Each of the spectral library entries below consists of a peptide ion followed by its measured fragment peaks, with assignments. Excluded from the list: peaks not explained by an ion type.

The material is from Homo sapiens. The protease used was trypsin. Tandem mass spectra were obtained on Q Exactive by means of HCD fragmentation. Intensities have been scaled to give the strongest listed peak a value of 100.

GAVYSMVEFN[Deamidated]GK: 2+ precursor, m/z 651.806
912.411 (100%) y8;
136.076 (87%) imm. Y;
319.161 (85%) y3;
228.134 (80%) b3;
1075.474 (71%) y9;
466.229 (70%) y4;
204.134 (58%) y2;
694.340 (45%) y6;
595.271 (45%) y5;
825.378 (45%) y7;
201.123 (41%) VE-28 internal;
235.144 (32%) VY-28 internal;
129.102 (26%) y1-18;
101.071 (20%) a2;
120.081 (20%) imm. F;
229.118 (18%) VE internal;
577.261 (17%) y5-18;
129.066 (17%) b2;
448.219 (16%) y4-18;
447.190 (15%) SMVE internal;
1228.563 (15%) y11-17;
894.402 (14%) y8-18;
1057.460 (12%) y9-18;
147.113 (12%) y1;
318.148 (12%) SMV internal;
251.103 (12%) YS internal;
360.158 (11%) MVE internal;
219.079 (10%) SM internal;
364.131 (10%) YSM-18 internal;
223.107 (9%) YS-28 internal;
231.115 (9%) MV internal;
104.053 (9%) imm. M;
676.329 (9%) y6-18;
263.138 (8%) VY internal;
382.142 (8%) YSM internal;
481.210 (8%) VYSM internal;
186.123 (7%) y2-18;
200.139 (7%) a3;
130.086 (7%) y1-17;
301.150 (7%) y3-18;
102.055 (6%) imm. E;
491.213 (6%) VEFN[Deamidated] internal;
173.056 (6%) N[Deamidated]G internal;
203.121 (4%) MV-28 internal;
1174.540 (4%) y10;
807.367 (4%) y7-18
Conf.: secure

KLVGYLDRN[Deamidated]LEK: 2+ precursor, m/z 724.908
129.102 (100%) y1-18;
1207.629 (97%) y10;
1108.560 (93%) y9;
1320.714 (45%) y11;
604.318 (29%) y10^2;
660.859 (26%) y11^2;
888.476 (21%) y7;
147.113 (20%) y1;
716.398 (20%) parent-17^2;
660.366 (19%) y5;
1302.702 (18%) b11;
1051.540 (16%) y8;
341.254 (16%) b3;
651.855 (16%) b11^2;
136.075 (16%) imm. Y;
715.903 (15%) parent-18^2;
242.186 (14%) b2;
1060.576 (13%) b9;
323.244 (11%) b3-18;
130.086 (11%) y1-17;
775.391 (10%) y6;
389.239 (9%) y3;
224.175 (9%) b2-18;
101.107 (9%) a1;
1189.620 (8%) y10-18;
1090.550 (8%) y9-18;
313.259 (7%) a3;
258.145 (7%) y2-18;
225.159 (7%) b2-17;
789.449 (6%) b7;
1091.534 (6%) y9-17;
1173.664 (6%) b10;
561.337 (6%) b5;
276.155 (6%) y2;
530.792 (4%) b9^2;
1145.664 (4%) a10;
554.784 (4%) y9^2;
1274.707 (3%) a11;
102.055 (3%) imm. E;
214.191 (3%) a2;
533.343 (3%) a5;
398.275 (3%) b4;
324.227 (3%) b3-17;
504.267 (3%) y4
Conf.: secure